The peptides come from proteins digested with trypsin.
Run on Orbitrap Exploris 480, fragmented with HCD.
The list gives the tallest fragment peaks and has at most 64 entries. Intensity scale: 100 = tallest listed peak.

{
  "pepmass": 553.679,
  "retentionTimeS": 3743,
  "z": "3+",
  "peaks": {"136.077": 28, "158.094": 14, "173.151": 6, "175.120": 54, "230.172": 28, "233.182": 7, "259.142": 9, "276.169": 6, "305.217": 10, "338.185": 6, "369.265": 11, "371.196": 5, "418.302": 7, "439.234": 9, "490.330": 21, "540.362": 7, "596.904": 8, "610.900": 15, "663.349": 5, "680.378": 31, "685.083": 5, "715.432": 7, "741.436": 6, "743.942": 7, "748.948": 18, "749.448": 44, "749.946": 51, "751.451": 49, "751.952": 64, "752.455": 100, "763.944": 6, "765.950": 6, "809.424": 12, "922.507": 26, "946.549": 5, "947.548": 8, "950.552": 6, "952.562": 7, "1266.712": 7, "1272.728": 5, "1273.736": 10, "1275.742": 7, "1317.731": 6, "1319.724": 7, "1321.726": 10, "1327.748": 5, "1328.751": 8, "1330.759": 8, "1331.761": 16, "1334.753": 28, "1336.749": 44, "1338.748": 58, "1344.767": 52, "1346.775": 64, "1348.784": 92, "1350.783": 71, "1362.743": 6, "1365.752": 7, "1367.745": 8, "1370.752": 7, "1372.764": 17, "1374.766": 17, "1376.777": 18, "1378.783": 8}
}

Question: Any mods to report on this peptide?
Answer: Yes. To be listed: a TMTpro tag on the N-terminus and a TMTpro tag on K1.

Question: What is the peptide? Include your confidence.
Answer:
  [+304.2071]-K[+304.2071]LEQLYTR, probability 0.99

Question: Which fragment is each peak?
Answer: 175.120 = y1 | 276.169 = y2 | 439.234 = y3 | 680.378 = y5 | 809.424 = y6 | 922.507 = y7 | 369.265 = b1^2 | 490.330 = b3^2 | 610.900 = b5^2 | 158.094 = y1-NH3 | 259.142 = y2-NH3 | 663.349 = y5-NH3 | 136.077 = Imm-Y | 305.217 = tag ion